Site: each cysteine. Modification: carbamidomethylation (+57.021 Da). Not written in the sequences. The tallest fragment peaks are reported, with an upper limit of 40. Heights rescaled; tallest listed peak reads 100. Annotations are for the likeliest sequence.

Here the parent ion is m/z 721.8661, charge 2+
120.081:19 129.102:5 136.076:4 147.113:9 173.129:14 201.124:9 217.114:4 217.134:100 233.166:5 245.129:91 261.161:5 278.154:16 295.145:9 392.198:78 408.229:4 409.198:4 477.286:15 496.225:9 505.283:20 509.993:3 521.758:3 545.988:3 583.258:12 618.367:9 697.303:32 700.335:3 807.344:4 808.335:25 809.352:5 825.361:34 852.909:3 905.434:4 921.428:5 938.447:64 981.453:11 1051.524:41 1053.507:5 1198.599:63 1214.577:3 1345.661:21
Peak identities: 147.113 y1+, 278.154 y2+, 409.198 y3+, 496.225 y4+, 583.258 y5+, 697.303 y6+, 825.361 y7+, 938.447 y8+, 1051.524 y9+, 1198.599 y10+, 1345.661 y11+, 245.129 b2+, 392.198 b3+, 505.283 b4+, 618.367 b5+, 129.102 y1-H2O+, 807.344 y7-H2O+, 808.335 y7-NH3+, 921.428 y8-NH3+, 217.134 a2+, 477.286 a4+, 233.166 int. FL-CO, 261.161 int. FL, 295.145 int. FF, 408.229 int. FFL, 120.081 Imm-F
Candidate: PFFLLQNSSMMK
ID confidence: confident, 99%
Mods: none | Source protein: Two pore channel protein 2 (TPCN2, Q8NHX9) | Species: Homo sapiens | Precursor neutral mass: 1441.718 Da | Order not shown by the fragments: none

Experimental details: Organism of origin: Homo sapiens. The digesting enzyme was trypsin. The spectra were recorded with HCD fragmentation.